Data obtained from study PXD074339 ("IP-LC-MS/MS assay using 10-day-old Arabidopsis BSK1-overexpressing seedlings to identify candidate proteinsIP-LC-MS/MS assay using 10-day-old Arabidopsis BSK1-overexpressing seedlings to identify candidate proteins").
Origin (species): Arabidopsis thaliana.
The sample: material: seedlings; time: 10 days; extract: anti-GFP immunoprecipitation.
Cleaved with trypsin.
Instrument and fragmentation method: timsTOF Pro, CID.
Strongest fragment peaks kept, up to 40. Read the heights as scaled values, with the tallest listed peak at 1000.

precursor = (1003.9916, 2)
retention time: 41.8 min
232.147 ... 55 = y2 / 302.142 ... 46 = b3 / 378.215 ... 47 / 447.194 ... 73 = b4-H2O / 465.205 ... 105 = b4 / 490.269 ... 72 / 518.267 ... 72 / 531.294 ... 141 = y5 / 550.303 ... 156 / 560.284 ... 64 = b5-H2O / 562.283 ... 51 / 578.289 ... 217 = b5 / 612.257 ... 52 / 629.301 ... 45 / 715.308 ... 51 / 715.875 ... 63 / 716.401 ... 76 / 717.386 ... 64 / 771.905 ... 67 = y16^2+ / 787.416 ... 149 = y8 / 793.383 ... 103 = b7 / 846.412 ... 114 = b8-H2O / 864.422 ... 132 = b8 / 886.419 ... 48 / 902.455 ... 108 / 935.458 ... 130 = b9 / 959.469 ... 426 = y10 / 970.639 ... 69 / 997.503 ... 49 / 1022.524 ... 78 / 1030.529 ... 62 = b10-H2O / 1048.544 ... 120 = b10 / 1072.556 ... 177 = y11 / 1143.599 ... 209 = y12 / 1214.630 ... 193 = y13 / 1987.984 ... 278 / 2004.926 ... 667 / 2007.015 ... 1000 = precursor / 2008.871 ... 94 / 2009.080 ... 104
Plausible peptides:
* AETYLSQAALGDANADAIGR (90%)
Theoretical neutral mass: 2005.9705 Da
Mass error: -0.9 ppm
Share of listed intensity explained: 61%
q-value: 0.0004
Measured neutral mass: 2005.969 Da